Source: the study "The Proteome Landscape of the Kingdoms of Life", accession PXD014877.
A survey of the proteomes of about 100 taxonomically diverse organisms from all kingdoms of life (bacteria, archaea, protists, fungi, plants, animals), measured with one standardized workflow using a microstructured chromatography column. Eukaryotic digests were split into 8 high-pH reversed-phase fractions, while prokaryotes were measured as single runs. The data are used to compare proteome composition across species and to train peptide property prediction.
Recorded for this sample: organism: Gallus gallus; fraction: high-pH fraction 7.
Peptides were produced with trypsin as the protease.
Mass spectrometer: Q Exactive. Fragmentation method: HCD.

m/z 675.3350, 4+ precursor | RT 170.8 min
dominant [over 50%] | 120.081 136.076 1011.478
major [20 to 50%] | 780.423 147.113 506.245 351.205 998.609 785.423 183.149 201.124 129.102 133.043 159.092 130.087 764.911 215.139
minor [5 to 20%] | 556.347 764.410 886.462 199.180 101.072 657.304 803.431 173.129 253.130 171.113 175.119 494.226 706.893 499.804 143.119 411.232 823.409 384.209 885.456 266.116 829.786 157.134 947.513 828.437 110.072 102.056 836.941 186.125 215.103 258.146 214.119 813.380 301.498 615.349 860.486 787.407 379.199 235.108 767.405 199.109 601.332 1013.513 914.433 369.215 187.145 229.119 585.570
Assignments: y1 147.113, y9 998.609, y9²⁺ 499.804, y10²⁺ 556.347, y12²⁺ 706.893, y13²⁺ 764.410, y14²⁺ 828.437, y15²⁺ 885.456, y1-H2O 129.102, y1-NH3 130.087, y2-H2O 258.146, b3-H2O 266.116, b4-H2O 379.199, b5-H2O 494.226, a1 102.056, Q immonium 101.072, C(cam) immonium 133.043, W immonium 159.092, y13²⁺ 13C 764.911
Potential peptides:
* EGPIDLGSC[Carbamidomethyl]NQDDWISAVRPVIEK, 90%
Modified residues: carbamidomethylation on C9
Theoretical neutral mass: 2697.3068 Da
Matched intensity: 30%
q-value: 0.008
Order not fixed by the main ion series: E1-C9, D13-W14, S16-E23
Probably co-isolated: VPAYLATSPIPTEDQFFK/3 at m/z 675.35, with b6 615.349, b8 803.431, y6 813.380, y8 1011.478